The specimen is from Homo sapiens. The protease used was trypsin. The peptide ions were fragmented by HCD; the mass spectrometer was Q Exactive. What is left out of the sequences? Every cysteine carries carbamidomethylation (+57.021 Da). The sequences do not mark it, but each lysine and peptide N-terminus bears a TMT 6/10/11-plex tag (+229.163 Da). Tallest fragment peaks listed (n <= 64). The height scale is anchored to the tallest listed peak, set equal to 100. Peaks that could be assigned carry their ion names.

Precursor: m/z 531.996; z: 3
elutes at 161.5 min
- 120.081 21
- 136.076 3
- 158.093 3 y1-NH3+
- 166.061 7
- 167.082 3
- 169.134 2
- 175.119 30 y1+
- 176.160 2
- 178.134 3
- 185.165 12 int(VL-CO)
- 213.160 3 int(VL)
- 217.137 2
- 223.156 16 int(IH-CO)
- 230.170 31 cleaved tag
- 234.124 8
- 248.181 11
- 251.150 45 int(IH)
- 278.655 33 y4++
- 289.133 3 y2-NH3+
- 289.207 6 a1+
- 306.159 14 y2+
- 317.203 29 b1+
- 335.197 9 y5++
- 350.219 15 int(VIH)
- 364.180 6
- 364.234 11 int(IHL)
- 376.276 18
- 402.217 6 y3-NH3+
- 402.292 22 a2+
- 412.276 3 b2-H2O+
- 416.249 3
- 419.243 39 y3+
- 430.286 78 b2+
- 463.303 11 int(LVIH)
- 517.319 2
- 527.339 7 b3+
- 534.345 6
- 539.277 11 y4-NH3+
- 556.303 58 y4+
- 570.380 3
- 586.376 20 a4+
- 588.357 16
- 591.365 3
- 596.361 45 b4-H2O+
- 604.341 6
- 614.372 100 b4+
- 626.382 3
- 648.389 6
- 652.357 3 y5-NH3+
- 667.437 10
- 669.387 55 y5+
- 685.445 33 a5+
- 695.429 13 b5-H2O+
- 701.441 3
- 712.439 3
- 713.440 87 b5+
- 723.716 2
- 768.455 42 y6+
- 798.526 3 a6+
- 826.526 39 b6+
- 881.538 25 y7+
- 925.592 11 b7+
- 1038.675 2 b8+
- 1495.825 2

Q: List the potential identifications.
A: SLPSVLVIHLMR (99%)